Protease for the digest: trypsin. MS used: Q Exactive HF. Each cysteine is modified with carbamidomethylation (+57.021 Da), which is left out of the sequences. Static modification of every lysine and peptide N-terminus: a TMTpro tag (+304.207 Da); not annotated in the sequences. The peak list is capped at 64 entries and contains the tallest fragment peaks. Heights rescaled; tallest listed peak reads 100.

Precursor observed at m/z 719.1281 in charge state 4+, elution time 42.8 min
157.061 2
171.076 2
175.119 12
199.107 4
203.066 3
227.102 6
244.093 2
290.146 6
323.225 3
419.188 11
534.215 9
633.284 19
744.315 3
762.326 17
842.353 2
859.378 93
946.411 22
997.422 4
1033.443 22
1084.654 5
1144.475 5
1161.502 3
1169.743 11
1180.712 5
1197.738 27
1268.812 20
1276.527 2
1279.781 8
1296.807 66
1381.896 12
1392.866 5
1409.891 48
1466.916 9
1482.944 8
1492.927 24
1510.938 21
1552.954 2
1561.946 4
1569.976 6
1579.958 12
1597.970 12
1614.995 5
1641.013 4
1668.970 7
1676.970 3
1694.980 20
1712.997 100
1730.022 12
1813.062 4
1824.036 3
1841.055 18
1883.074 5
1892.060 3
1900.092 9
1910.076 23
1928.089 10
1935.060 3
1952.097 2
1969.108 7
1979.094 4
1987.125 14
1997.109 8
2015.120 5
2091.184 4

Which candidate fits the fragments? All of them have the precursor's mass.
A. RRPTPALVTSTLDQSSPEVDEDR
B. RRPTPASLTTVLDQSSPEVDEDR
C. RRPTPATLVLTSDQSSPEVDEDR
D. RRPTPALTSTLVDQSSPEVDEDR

Candidate C: RRPTPATLVLTSDQSSPEVDEDR.

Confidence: near certain, 99%
Explained peaks:
* 1713.00 = b13
* 859.38 = y7
* 1296.81 = b9
* 1409.89 = b10
* 1197.74 = b8
* 1492.93 = b11-H2O
* 1910.08 = b15-H2O
* 946.41 = y8
* 1033.44 = y9
* 1510.94 = b11
* 1694.98 = b13-H2O
* 1268.81 = a9
* 633.28 = y5
* 1841.06 = b14
* 762.33 = y6
* 1987.13 = a16
* 1597.97 = b12
* 175.12 = y1
* 1381.90 = a10
* 1579.96 = b12-H2O
* 1169.74 = a8
* 419.19 = y3
* 1928.09 = b15
* 534.22 = y4
* 1900.09 = a15
* 1997.11 = b16-H2O
* 1279.78 = b9-NH3
* 1482.94 = a11
* 227.10 = internal PE
* 290.15 = y2
* 1569.98 = a12
* 2015.12 = b16
* 1180.71 = b8-NH3
* 1144.48 = y10-NH3
* 1392.87 = b10-NH3
* 1084.65 = b7
* 199.11 = internal PT
* 1813.06 = a14
* 744.32 = y6-H2O
* 203.07 = internal SD
* 1161.50 = y10
* 1824.04 = b14-NH3
* 244.09 = internal DQ
* 842.35 = y7-NH3
* 1276.53 = y11